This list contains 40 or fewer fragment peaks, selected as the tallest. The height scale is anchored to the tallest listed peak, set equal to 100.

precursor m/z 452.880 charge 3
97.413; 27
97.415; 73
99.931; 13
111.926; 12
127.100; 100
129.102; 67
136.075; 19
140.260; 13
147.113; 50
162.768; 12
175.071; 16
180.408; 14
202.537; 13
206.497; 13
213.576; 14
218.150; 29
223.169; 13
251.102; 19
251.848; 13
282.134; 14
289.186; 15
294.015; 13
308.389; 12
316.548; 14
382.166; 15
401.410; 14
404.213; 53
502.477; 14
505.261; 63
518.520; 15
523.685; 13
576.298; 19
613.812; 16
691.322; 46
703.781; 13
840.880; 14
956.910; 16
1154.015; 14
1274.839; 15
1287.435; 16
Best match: TKDYASDATDAAK
Probability correct: 99%
Bonds covered: 7 of 12
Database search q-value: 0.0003
Residues whose order the peaks leave open: T1-S6
Marked peaks:
129.102 → y1-H2O
505.261 → y5
404.213 → y4
147.113 → y1
691.322 → y7
218.150 → y2
576.298 → y6
136.075 → imm(Y)
289.186 → y3
382.166 → b7-H2O(2+)

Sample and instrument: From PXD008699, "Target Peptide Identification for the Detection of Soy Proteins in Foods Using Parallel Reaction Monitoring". This sample is of Glycine max origin. Sample conditions: material: seed (soy ingredient); extract: Tris-HCl urea DTT PVPP buffer, tryptic digest. Digestion was done with trypsin. Peptides were fragmented with HCD and the spectra were recorded on Q Exactive.